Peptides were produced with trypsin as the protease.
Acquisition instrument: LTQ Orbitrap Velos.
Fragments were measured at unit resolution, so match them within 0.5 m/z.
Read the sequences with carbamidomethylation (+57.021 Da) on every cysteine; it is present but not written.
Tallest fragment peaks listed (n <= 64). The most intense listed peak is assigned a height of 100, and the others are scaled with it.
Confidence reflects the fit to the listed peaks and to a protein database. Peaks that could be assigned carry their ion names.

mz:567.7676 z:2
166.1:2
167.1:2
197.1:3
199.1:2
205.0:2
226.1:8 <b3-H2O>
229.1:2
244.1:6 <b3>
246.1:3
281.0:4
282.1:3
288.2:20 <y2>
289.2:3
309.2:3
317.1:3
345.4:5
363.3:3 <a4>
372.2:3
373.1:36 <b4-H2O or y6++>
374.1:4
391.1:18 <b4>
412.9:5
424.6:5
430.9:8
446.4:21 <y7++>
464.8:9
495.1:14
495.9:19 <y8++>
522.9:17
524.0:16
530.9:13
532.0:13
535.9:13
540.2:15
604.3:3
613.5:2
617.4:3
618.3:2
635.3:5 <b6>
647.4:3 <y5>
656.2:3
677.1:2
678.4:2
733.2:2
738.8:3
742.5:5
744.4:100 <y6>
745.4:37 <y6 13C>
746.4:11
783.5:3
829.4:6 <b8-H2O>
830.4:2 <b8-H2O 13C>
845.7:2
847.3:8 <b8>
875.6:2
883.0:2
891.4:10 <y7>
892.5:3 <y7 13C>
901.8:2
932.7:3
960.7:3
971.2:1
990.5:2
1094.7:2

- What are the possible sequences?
  GSVM[+15.9949]PM[+15.9949]PDIR
P(correct): 99%
Other candidates: none

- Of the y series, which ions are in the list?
  y2, y5, y6, y7 and y8.

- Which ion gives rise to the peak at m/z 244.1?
  m/z 244.1, ion b3, the first 3 residues (GSV), charge 1+.

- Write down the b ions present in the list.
  b3, b4, b6 and b8.

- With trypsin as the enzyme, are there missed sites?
  No missed cleavages.